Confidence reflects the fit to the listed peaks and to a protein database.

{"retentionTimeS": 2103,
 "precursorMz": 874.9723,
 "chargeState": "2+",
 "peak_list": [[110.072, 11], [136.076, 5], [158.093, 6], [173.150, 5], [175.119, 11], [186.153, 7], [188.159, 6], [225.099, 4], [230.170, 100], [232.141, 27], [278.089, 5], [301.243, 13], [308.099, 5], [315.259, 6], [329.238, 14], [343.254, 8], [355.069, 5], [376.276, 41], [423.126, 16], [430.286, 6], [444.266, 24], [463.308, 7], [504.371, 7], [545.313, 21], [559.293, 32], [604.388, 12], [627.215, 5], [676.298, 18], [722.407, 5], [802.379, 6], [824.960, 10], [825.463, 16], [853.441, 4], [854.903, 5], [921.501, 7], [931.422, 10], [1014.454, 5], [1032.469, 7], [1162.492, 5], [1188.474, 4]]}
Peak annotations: 230.170 is cleaved tag, 376.276 is y1, 559.293 is b3, 444.266 is b2, 329.238 is b1, 301.243 is a1, 604.388 is y2, 931.422 is b6, 1032.469 is b7, 802.379 is b5, 1014.454 is b7-H2O
Proposed sequence: [+229.1629]-VDDNEETIK[+100.0160]K[+229.1629], 90%
Chemical formula: C69[13C]8H127N15[15N]2O28
Mass error: +3.1 ppm
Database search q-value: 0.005
Taxon: Mus musculus
Neutral mass: 1747.930 Da
Order not fixed by the main ion series: N4-E5

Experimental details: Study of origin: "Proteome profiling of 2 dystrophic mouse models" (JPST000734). Sampled organism(s): Mus musculus. Recorded for this sample: strain: C57BL/6 background; material: tibialis anterior muscle; health: mixed: healthy and Duchenne muscular dystrophy models; multiplexed genotypes: wild type, mdx, mdx52 (3 mice each); fraction: IEF fraction 07. enzyme=trypsin. Data were collected with HCD fragmentation on Q Exactive.